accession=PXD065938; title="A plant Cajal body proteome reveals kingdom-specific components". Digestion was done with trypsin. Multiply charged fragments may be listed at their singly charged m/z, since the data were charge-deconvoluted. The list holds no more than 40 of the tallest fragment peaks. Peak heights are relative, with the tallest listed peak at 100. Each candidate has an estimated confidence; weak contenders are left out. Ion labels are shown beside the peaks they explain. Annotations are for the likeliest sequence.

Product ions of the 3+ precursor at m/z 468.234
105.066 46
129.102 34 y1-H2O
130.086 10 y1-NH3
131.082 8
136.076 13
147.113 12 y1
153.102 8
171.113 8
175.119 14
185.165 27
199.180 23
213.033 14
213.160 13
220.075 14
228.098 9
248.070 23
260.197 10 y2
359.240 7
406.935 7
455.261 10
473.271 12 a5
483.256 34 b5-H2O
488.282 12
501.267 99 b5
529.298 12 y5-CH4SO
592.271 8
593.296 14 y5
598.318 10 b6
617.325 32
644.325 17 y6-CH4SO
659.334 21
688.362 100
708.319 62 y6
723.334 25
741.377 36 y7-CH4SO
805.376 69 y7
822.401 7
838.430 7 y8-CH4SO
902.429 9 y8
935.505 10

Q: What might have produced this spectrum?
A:
* KVEGSPPDGM(ox)ELK (99%)

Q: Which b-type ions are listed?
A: b5 and b6.